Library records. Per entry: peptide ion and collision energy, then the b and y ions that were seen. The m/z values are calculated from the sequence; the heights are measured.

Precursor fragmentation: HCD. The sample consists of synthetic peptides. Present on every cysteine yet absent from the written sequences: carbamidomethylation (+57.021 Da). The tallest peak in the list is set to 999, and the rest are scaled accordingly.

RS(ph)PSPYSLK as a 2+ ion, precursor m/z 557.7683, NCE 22
147.1128[290] [y1+];260.1969[160] [y2+]
324.1068[999] [b2+];347.2289[140] [y3+]
428.1735[60] [b7++];508.1915[90] [b4+]
607.3450[190] [y5+];768.3076[150] [b6+]
791.4298[879] [y7+];855.3397[100] [b7+]
968.4237[220] [b8+]

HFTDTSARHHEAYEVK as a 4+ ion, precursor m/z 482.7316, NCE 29
147.1128[575] [y1+];246.1812[787] [y2+]
285.1346[454] [b2+];386.1823[61] [b3+]
397.5198[182] [b10+++];438.2165[454] [y7++]
440.5340[939] [b11+++];458.7172[182] [b8++]
464.2131[636] [b12+++];476.5724[818] [y12+++]
501.2092[484] [b4+];506.7460[61] [y8++]
518.5675[182] [b13+++];527.2466[848] [b9++]
538.2871[151] [y4+];548.5972[182] [y14+++]
561.5817[999] [b14+++];594.6046[61] [b15+++]
595.7761[333] [b10++];597.6201[363] [y15+++]
602.2569[61] [b5+];609.3243[394] [y5+]
620.3151[151] [y10++];660.2974[151] [b11++]
663.8311[182] [y11++];695.8160[182] [b12++]
714.3549[121] [y12++];738.3668[272] [y6+]
771.8684[212] [y13++];777.3477[121] [b13++]
822.3923[91] [y14++];841.8690[333] [b14++]
916.4272[61] [b8+]

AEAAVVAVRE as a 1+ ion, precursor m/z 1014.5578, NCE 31
201.0870[60] [b2+];272.1241[200] [b3+]
304.1616[110] [y2+];343.1612[480] [b4+]
403.2299[90] [y3+];442.2296[719] [b5+]
474.2671[110] [y4+];541.2980[400] [b6+]
573.3355[90] [y5+];612.3351[450] [b7+]
672.4039[60] [y6+];711.4036[140] [b8+]
743.4410[40] [y7+];814.4781[999] [y8+]
867.5047[450] [b9+]

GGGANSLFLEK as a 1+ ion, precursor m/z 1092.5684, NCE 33
147.1128[120] [y1+];172.0717[30] [b3+]
243.1088[170] [b4+];276.1554[250] [y2+]
357.1517[200] [b5+];389.2395[360] [y3+]
444.1837[190] [b6+];536.3079[999] [y4+]
557.2678[220] [b7+];649.3920[260] [y5+]
704.3362[220] [b8+];736.4240[250] [y6+]
817.4203[100] [b9+];850.4669[110] [y7+]
921.5040[40] [y8+];946.4629[70] [b10+]
978.5255[80] [y9+];1035.5470[20] [y10+]

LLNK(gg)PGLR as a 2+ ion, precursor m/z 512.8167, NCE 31
175.1190[150] [y1+];227.1754[150] [b2+]
341.2183[60] [b3+];342.7112[50] [y5++]
399.7327[130] [y6++];442.2773[999] [y4+]
456.2747[130] [y7++];583.3562[80] [b4+]
684.4152[210] [y5+];798.4581[929] [y6+]
911.5421[120] [y7+]

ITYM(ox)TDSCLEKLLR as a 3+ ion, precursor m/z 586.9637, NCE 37
175.1190[839] [y1+];215.1390[549] [b2+]
265.1947[30] [y4++];288.2030[490] [y2+]
378.2024[30] [b3+];386.2580[60] [y6++]
401.2871[709] [y3+];466.2733[190] [y7++]
509.7893[749] [y8++];525.2377[30] [b4+]
529.3820[949] [y4+];567.3028[450] [y9++]
617.8267[749] [y10++];658.4246[999] [y5+]
691.3444[470] [y11++];771.5087[729] [y6+]
772.8760[100] [y12++];823.3998[30] [y13++]
931.5394[470] [y7+];1018.5714[949] [y8+]
1133.5983[639] [y9+];1234.6460[869] [y10+]
1381.6814[50] [y11+]

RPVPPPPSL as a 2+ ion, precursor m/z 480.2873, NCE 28
132.1019[60] [y1+];225.6448[749] [b4++]
254.1611[120] [b2+];274.1712[999] [b5++]
316.1867[40] [y3+];322.6976[370] [b6++]
353.2296[549] [b3+];371.2239[60] [b7++]
413.2395[160] [y4+];414.7400[60] [b8++]
450.2823[210] [b4+];510.2922[80] [y5+]
547.3351[140] [b5+];607.3450[160] [y6+]
644.3879[60] [b6+];706.4134[10] [y7+]
828.4727[120] [b8+]

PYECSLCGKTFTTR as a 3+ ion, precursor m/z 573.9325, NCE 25
175.1190[20] [y1+];261.1234[200] [b2+]
377.2143[50] [y3+];390.1660[80] [b3+]
405.7271[30] [y7++];485.7424[60] [y8++]
524.2827[70] [y4+];542.2844[30] [y9++]
550.1966[30] [b4+];585.8004[100] [y10++]
598.7574[30] [b10++];625.3304[180] [y5+]
637.2286[40] [b5+];665.8157[330] [y11++]
730.3370[999] [y12++];750.3127[20] [b6+]
753.4254[20] [y6+];810.4468[70] [y7+]
811.8687[659] [y13++];910.3433[10] [b7+]
970.4775[50] [y8+];1170.5936[10] [y10+]

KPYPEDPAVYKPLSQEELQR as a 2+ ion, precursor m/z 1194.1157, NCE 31
175.1190[70] [y1+];226.1550[70] [b2+]
303.1775[20] [y2+];389.2183[300] [b3+]
416.2616[60] [y3+];545.3042[50] [y4+]
615.3137[80] [b5+];674.3468[20] [y5+]
730.3406[999] [b6+];829.4490[160] [y14++]
886.9625[30] [y15++];889.4374[50] [y7+]
898.4305[40] [b8+];997.4989[90] [b9+]
1000.0102[470] [y17++];1081.5419[230] [y18++]
1099.5742[519] [y9+];1130.0682[180] [y19++]
1160.5623[70] [b10+];1227.6692[130] [y10+]
1288.6572[100] [b11+];1390.7325[250] [y11+]
1489.8009[50] [y12+];1560.8380[20] [y13+]
1657.8907[829] [y14+];1772.9177[50] [y15+]
1842.9272[20] [b16+];1999.0131[120] [y17+]

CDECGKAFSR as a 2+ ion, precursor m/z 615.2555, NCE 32
175.1190[260] [y1+];262.1510[270] [y2+]
276.0649[579] [b2+];405.1075[599] [b3+]
409.2194[519] [y3+];413.2054[270] [y7++]
477.7267[679] [y8++];480.2565[999] [y4+]
535.2402[310] [y9++];565.1381[110] [b4+]
608.3515[220] [y5+];665.3729[899] [y6+]
821.2916[140] [b7+];825.4036[949] [y7+]
954.4462[589] [y8+];1069.4731[150] [y9+]

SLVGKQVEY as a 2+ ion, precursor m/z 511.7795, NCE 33
182.0812[719] [y1+];201.1234[999] [b2+]
300.1918[70] [b3+];307.1870[30] [b6++]
311.1237[40] [y2+];357.2133[20] [b4+]
410.1922[20] [y3+];411.7214[70] [y7++]
538.2507[60] [y4+];613.3668[310] [b6+]
666.3457[70] [y5+];712.4352[200] [b7+]
723.3672[529] [y6+];822.4356[519] [y7+]
841.4778[120] [b8+]

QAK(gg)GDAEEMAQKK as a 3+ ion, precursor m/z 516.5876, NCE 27
147.1128[440] [y1+];200.1030[180] [b2+]
275.2078[200] [y2+];303.1756[220] [y5++]
367.6969[420] [y6++];403.2664[210] [y3+]
432.2182[160] [y7++];442.2408[220] [b3+]
467.7368[799] [y8++];474.3035[999] [y4+]
553.7610[869] [y10++];605.3439[909] [y5+]
674.8299[979] [y11++];685.3264[160] [b6+]
710.3484[310] [y12++];734.3865[949] [y6+]
814.3690[190] [b7+];863.4291[310] [y7+]
943.4116[170] [b8+]